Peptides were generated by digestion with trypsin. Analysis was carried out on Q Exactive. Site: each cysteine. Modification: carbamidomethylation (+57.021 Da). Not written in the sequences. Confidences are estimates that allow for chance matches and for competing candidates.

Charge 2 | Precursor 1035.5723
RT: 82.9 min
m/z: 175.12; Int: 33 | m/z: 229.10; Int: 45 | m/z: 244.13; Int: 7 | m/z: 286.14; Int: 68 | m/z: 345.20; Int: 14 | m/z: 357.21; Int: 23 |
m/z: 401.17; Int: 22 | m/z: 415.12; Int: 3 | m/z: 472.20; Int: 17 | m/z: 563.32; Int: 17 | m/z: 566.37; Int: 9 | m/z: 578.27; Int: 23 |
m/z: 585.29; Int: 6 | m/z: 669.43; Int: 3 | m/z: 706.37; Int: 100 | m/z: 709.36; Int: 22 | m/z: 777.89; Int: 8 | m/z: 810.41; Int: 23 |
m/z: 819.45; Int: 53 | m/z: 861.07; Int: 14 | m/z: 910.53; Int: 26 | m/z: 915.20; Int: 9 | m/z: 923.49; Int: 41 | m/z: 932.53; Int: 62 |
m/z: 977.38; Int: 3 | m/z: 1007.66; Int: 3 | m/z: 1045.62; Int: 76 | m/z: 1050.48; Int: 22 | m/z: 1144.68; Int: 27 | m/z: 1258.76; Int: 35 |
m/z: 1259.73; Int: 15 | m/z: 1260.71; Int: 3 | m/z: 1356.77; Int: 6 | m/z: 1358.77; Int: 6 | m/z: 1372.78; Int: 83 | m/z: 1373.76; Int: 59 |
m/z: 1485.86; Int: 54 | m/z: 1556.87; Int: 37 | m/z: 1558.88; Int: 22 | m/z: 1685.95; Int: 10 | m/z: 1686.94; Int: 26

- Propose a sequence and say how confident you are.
  IDGVEALNNVLLIGMTNRK
Reliability: confident

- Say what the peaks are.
  286.14 = b3, 401.17 = internal DGVE, 585.29 = b6, 706.37 = y6, 819.45 = y7, 932.53 = y8, 1045.62 = y9, 1144.68 = y10, 1372.78 = y12, 1485.86 = y13, 1556.87 = y14, 1685.95 = y15

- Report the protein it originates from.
  Vesicle-fusing ATPase (NSF, Q9M0Y8), residues 355 to 373; it is shared, with other genes numbering 2.

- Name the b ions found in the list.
  b3 and b6.

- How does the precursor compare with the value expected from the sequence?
  The calculated value is m/z 1035.5724, and the resulting error is -0.1 ppm.

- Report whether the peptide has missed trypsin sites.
  Cleavage did not occur after R18; the total is 1.